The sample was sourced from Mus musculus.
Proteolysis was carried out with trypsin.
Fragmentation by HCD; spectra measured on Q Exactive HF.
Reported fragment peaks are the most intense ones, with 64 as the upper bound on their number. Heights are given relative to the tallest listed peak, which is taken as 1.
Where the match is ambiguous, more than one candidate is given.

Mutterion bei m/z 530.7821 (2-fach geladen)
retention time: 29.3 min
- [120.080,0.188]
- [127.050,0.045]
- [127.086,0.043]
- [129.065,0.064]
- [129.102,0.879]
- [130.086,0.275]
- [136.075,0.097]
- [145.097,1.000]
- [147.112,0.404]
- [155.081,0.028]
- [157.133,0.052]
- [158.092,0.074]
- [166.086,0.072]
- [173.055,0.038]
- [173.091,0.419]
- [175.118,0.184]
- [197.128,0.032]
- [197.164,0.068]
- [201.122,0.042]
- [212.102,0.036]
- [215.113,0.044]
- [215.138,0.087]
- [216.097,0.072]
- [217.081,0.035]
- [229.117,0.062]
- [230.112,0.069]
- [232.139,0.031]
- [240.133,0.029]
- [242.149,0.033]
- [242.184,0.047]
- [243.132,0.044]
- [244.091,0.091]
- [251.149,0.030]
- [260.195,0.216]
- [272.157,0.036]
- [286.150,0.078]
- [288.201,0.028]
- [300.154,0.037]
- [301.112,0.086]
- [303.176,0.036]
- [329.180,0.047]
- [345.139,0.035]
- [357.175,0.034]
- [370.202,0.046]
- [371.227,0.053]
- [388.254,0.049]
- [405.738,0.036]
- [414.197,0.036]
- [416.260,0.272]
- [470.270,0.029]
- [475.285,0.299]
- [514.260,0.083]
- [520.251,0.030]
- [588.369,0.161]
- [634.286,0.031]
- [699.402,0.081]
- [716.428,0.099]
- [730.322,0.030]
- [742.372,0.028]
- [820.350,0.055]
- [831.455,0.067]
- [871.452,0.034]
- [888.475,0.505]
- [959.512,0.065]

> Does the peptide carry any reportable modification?
No modification to report.

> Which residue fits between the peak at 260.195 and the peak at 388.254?
A difference of 128.059 is observed; it matches glutamine (Q), residue mass 128.059.

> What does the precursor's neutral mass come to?
Computed: 1059.550 Da. Method: (m/z − 1.00728) × 2.

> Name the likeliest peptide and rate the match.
{"TAGDQISQIK": "99%"}

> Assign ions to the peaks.
145.097 is a_2 | 129.102 is y_1-H2O | 888.475 is y_8 | 173.091 is b_2 | 147.112 is y_1 | 475.285 is y_4 | 130.086 is y_1-NH3 | 260.195 is y_2 | 588.369 is y_5 | 716.428 is y_6 | 244.091 is DQ internal | 301.112 is GDQ internal | 699.402 is y_6-NH3 | 216.097 is SQ internal | 230.112 is b_3 | 831.455 is y_7 | 959.512 is y_9 | 129.065 is AG internal | 371.227 is y_3-NH3 | 388.254 is y_3 | 242.184 is y_2-H2O | 329.180 is QIS internal | 201.122 is IS internal | 173.055 is GD internal | 414.197 is GDQI internal | 212.102 is b_3-H2O | 345.139 is b_4 | 871.452 is y_8-NH3 | 357.175 is DQI internal | 242.149 is QI internal | 155.081 is b_2-H2O

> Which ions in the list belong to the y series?
y1, y2, y3, y4, y5, y6, y7, y8 and y9.